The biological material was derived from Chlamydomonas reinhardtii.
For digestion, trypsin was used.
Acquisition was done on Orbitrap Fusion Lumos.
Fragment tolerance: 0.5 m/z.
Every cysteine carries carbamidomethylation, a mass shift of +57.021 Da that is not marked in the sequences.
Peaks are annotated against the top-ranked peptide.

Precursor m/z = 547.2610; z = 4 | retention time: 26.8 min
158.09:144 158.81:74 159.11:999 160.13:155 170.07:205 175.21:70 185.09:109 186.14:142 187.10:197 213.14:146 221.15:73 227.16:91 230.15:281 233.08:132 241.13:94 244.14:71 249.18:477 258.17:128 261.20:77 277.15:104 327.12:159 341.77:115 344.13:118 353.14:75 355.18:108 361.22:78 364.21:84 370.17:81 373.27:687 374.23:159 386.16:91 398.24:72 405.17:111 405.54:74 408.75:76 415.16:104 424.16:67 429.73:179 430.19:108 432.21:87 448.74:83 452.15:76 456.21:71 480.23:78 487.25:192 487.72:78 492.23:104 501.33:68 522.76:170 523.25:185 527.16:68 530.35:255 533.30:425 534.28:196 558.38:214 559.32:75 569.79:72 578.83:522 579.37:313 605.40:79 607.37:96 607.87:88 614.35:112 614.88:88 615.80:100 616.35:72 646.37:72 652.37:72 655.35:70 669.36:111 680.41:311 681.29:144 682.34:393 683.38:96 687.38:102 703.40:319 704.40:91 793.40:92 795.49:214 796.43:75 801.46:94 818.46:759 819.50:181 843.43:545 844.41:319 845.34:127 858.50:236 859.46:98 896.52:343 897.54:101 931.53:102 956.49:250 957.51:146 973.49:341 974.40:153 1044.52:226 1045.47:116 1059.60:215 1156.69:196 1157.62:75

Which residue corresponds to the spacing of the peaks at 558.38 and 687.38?
A gap of 129.00 fits glutamate (E), residue mass 129.04.

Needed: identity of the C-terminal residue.
Lysine, written K.

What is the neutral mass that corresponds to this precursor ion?
(m/z − 1.00728) × 4 = 2185.015 Da.

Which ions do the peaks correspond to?
159.11,Imm-W
818.46,y_14²⁺
373.27,y_3
843.43,b_7 or b_15²⁺
533.30,b_5-H2O
973.49,y_9
680.41,b_6
956.49,b_8
858.50,y_8
1044.52,y_10
558.38,y_5
487.25,y_9²⁺
429.73,y_8²⁺
522.76,y_10²⁺
374.23,y_3 iso1
974.40,y_9 iso1
957.51,b_8 iso1
681.29,b_6 iso1
258.17,y_2-H2O
1045.47,y_10 iso1
687.38,y_6
615.80,y_11²⁺
859.46,y_8 iso1
801.46,y_7
480.23,b_4
559.32,y_5 iso1
221.15,b_2
652.37,a_6
501.33,y_4

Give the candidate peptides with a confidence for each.
- YGMKAEYIWADGNEGKPEK (prob. 99%)

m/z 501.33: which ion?
The peak at m/z 501.33 is y_4: the last 4 residues (KPEK), charge 1+.

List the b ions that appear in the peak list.
b2, b4, b6 and b8.

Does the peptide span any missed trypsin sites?
After K4; 1 in total.